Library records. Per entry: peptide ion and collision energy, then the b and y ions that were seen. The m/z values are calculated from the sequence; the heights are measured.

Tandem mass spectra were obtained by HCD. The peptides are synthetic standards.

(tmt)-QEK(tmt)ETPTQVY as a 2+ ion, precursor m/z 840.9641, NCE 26
-----
281.150 0.010 <y2>
358.229 0.020 <b1>
409.208 0.010 <y3>
537.813 0.130 <b5^2+>
607.309 0.080 <y5>
636.864 0.120 <b7^2+>
700.893 0.810 <b8^2+>
708.356 0.020 <y6>
750.427 1.000 <b9^2+>
844.529 0.020 <b3>
973.572 0.070 <b4>
1074.620 0.160 <b5>
1194.657 0.030 <y8>
1272.720 0.040 <b7>
1323.699 0.020 <y9>
1400.779 0.020 <b8>
-----

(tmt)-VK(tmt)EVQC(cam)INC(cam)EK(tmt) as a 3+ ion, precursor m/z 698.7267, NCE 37
-----
329.239 0.160 <b1>
333.178 0.040 <y3^2+>
343.752 0.110 <b2^2+>
376.276 0.590 <y1>
390.200 0.020 <y4^2+>
408.273 0.870 <b3^2+>
457.807 0.450 <b4^2+>
505.318 0.360 <y2>
521.837 0.770 <b5^2+>
601.852 1.000 <b6^2+>
658.394 0.240 <b7^2+>
665.349 0.470 <y3>
686.497 0.060 <b2>
715.416 0.280 <b8^2+>
779.392 0.840 <y4>
795.431 0.060 <b9^2+>
815.539 0.190 <b3>
859.952 0.090 <b10^2+>
883.471 0.130 <y10^2+>
892.476 0.230 <y5>
914.608 0.150 <b4>
1042.666 0.180 <b5>
1052.507 0.220 <y6>
1180.565 0.130 <y7>
1202.697 0.110 <b6>
1279.634 0.060 <y8>
1315.781 0.040 <b7>
1408.676 0.040 <y9>
1429.824 0.030 <b8>
-----

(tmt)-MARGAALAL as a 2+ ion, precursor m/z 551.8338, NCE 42
-----
132.102 0.803 <y1>
203.139 0.667 <y2>
316.223 0.015 <y3>
323.189 0.121 <b4^2+>
358.707 0.258 <b5^2+>
361.211 0.258 <b1>
394.226 1.000 <b6^2+>
432.248 0.227 <b2>
450.768 0.727 <b7^2+>
486.287 0.303 <b8^2+>
588.349 0.061 <b3>
645.370 0.030 <b4>
716.407 0.182 <b5>
787.445 0.409 <b6>
900.529 0.182 <b7>
971.566 0.045 <b8>
-----

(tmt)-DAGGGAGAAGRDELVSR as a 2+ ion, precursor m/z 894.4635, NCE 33
-----
175.119 0.320 <y1>
262.151 0.080 <y2>
345.197 0.300 <b1>
361.219 0.040 <y3>
416.234 0.090 <b2>
473.256 0.060 <b3>
474.303 0.150 <y4>
530.277 0.060 <b4>
535.781 0.010 <b11^2+>
537.289 0.020 <y10^2+>
565.799 0.020 <y11^2+>
587.299 0.080 <b5>
593.294 0.070 <b12^2+>
603.346 0.390 <y5>
629.829 0.030 <y13^2+>
657.815 0.080 <b13^2+>
658.336 0.120 <b6>
686.850 0.050 <y15^2+>
714.357 0.080 <b14^2+>
715.357 0.110 <b7>
718.373 0.110 <y6>
722.369 1.000 <y16^2+>
763.892 0.080 <b15^2+>
786.394 0.150 <b8>
807.408 0.110 <b16^2+>
857.431 0.110 <b9>
874.474 0.020 <y7>
914.453 0.080 <b10>
931.496 0.040 <y8>
1002.533 0.020 <y9>
1070.554 0.060 <b11>
1130.591 0.020 <y11>
1185.581 0.190 <b12>
1201.628 0.010 <y12>
1314.624 0.070 <b13>
1315.671 0.040 <y14>
1372.693 0.010 <y15>
1427.708 0.050 <b14>
1443.730 0.040 <y16>
1613.808 0.070 <b16>
-----

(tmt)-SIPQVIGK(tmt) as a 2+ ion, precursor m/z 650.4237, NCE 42
-----
317.202 1.000 <b1>
376.276 0.150 <y1>
430.286 0.430 <b2>
433.297 0.410 <y2>
435.784 0.010 <y6^2+>
527.339 0.020 <b3>
546.381 0.290 <y3>
645.450 0.190 <y4>
655.398 0.150 <b4>
754.466 0.090 <b5>
773.508 0.050 <y5>
867.550 0.040 <b6>
870.561 0.440 <y6>
983.645 0.020 <y7>
-----

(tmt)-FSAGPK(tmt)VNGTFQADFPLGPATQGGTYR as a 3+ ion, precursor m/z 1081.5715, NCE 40
-----
175.119 0.340 <y1>
338.182 0.100 <y2>
377.239 0.390 <b1>
464.271 0.400 <b2>
475.738 0.030 <y9^2+>
496.251 0.090 <y4>
504.249 0.020 <y10^2+>
523.824 0.350 <b6^2+>
535.308 0.320 <b3>
553.273 0.270 <y5>
573.358 0.140 <b7^2+>
592.329 0.370 <b4>
609.317 0.030 <y12^2+>
630.379 0.260 <b8^2+>
658.890 0.170 <b9^2+>
681.331 0.160 <y6>
689.382 0.040 <b5>
709.414 0.370 <b10^2+>
782.379 0.180 <y7>
782.948 0.200 <b11^2+>
846.977 0.260 <b12^2+>
853.416 0.100 <y8>
882.496 0.080 <b13^2+>
940.009 0.680 <b14^2+>
950.469 0.490 <y9>
1007.490 0.800 <y10>
1013.544 0.090 <b15^2+>
1046.640 0.140 <b6>
1120.575 0.280 <y11>
1145.708 0.070 <b7>
1217.627 1.000 <y12>
1259.751 0.090 <b8>
1316.773 0.030 <b9>
1345.721 0.050 <b22^2+>
1364.696 0.680 <y13>
1417.820 0.030 <b10>
1479.723 0.110 <y14>
1550.760 0.080 <y15>
-----

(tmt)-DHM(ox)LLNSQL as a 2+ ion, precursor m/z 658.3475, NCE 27
-----
260.160 0.210 <y2>
345.197 0.060 <b1>
347.193 0.170 <y3>
371.691 0.540 <b4^2+>
428.233 0.390 <b5^2+>
461.235 0.120 <y4>
482.256 0.160 <b2>
485.255 1.000 <b6^2+>
486.253 0.020 <y8^2+>
528.771 0.810 <b7^2+>
574.320 0.050 <y5>
592.800 0.800 <b8^2+>
629.291 0.210 <b3>
687.404 0.020 <y6>
742.376 0.340 <b4>
855.460 0.660 <b5>
969.503 0.410 <b6>
1056.535 0.190 <b7>
-----

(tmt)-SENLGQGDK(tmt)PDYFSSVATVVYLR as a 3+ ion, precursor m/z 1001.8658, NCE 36
-----
175.119 0.330 <y1>
317.202 0.140 <b1>
446.245 0.140 <b2>
451.266 0.040 <y3>
550.335 0.050 <y4>
560.288 0.210 <b3>
649.403 0.050 <y5>
673.372 0.210 <b4>
694.383 0.580 <b9^2+>
730.393 0.070 <b5>
800.423 1.000 <b11^2+>
821.488 0.050 <y7>
858.452 0.120 <b6>
881.954 0.150 <b12^2+>
955.488 0.150 <b13^2+>
987.549 0.890 <y15^2+>
999.004 0.060 <b14^2+>
1007.588 0.050 <y9>
1030.500 0.790 <b8>
1042.521 0.070 <b15^2+>
1073.573 0.060 <y17^2+>
1094.620 0.190 <y10>
1127.573 0.180 <b17^2+>
1166.113 0.140 <y19^2+>
1178.097 0.060 <b18^2+>
1227.631 0.060 <b19^2+>
1241.689 0.080 <y11>
1404.752 0.410 <y12>
1616.832 0.260 <y14>
-----